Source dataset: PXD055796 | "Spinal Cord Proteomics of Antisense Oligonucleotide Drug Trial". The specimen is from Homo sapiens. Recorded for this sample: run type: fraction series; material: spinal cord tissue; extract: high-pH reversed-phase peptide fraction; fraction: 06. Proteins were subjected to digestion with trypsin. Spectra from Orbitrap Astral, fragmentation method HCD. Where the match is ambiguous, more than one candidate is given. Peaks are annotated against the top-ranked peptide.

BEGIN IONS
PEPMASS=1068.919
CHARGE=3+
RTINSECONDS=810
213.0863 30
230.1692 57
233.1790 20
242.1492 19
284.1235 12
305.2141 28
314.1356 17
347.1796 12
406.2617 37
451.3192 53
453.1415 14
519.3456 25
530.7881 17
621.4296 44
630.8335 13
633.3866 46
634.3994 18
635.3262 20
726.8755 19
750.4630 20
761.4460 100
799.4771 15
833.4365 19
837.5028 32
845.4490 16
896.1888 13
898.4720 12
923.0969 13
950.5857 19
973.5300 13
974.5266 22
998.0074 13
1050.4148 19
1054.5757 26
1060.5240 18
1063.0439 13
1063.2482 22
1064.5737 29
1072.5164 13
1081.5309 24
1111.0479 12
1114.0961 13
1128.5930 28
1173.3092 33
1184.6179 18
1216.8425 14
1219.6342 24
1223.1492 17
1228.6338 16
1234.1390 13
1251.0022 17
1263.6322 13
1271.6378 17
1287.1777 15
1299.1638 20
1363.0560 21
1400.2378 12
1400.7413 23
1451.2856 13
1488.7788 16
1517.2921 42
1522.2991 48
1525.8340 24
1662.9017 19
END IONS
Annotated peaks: -
Sequences that fit: unidentified
Measured neutral mass: 3203.735 Da